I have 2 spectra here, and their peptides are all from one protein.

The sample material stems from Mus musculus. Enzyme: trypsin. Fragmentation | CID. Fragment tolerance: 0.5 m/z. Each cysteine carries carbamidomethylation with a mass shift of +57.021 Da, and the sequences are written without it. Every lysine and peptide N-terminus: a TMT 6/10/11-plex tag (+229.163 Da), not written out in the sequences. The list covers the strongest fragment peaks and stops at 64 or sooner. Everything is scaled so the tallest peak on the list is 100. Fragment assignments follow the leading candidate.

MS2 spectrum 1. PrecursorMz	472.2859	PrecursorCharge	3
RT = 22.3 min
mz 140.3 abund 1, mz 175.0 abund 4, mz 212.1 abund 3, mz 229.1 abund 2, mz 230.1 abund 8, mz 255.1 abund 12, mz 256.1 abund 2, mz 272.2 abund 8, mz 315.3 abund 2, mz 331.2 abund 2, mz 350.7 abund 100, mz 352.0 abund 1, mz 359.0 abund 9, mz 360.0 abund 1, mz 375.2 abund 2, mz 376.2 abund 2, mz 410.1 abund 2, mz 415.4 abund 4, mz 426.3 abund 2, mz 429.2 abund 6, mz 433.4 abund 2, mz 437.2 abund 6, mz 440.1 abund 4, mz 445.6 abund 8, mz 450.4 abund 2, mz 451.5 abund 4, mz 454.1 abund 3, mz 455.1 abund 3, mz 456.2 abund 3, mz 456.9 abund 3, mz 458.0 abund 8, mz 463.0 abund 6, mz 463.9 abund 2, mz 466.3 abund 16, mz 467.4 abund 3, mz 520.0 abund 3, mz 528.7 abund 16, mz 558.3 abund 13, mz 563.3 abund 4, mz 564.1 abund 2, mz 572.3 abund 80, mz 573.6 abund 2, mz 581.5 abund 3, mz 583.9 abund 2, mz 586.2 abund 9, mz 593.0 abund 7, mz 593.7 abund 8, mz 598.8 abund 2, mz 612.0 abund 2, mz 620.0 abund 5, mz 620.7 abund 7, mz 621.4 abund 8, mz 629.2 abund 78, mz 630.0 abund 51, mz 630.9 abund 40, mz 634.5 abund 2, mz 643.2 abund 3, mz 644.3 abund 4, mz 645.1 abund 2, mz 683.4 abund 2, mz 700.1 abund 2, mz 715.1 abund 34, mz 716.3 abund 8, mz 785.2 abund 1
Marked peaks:
- y1, 175.0
- y2, 272.2
- y3, 629.2
- y4 2+, 350.7
- y7 2+, 528.7
- b1, 359.0
- b3, 586.2
- b4, 715.1
- b6 2+, 572.3
- b7 2+, 620.7
- y2-NH3, 255.1
- b2-H2O, 455.1
- a3, 558.3
- parent-H2O 3+, 466.3
- b1 iso1, 360.0
- b4 iso1, 716.3
Proposed sequence: ENIEAKPR
Estimated confidence: 0.98

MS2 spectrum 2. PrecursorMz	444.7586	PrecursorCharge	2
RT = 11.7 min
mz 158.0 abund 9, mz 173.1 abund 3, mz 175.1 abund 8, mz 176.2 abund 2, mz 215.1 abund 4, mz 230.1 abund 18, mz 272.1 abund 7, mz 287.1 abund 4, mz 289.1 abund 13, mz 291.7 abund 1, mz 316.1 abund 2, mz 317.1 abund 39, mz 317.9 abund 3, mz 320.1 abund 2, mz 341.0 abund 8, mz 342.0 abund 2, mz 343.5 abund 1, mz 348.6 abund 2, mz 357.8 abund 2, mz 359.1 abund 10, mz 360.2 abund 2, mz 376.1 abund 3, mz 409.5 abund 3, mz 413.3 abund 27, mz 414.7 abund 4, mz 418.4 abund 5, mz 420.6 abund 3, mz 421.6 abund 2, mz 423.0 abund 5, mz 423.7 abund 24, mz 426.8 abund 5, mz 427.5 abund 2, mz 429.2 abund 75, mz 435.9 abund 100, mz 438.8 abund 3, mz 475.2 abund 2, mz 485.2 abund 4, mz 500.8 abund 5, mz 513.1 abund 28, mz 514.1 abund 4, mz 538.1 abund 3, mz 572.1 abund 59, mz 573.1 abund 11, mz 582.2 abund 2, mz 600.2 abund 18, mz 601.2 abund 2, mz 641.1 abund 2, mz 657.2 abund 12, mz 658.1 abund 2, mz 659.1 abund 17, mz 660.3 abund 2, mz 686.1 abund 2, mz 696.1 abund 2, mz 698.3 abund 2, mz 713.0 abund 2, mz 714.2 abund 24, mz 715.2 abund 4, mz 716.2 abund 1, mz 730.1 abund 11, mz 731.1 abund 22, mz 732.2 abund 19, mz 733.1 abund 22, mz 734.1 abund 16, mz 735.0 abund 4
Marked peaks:
- y1, 175.1
- y4, 376.1
- y6, 572.1
- b1, 317.1
- b3, 513.1
- b4, 600.2
- b5, 657.2
- b6, 714.2
- y1-NH3, 158.0
- y4-NH3, 359.1
- b4-H2O, 582.2
- a3, 485.2
- a1 or y3, 289.1
- parent-H2O 2+, 435.9
- y4-NH3 iso1, 360.2
- b3 iso1, 514.1
- y6 iso1, 573.1
- b4 iso1, 601.2
- b5 iso1, 658.1
- b6 iso1, 715.2
Proposed sequence: SPVSGGR
Estimated confidence: 0.99

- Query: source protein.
  Plexin-D1 (Plxnd1, Q3UH93).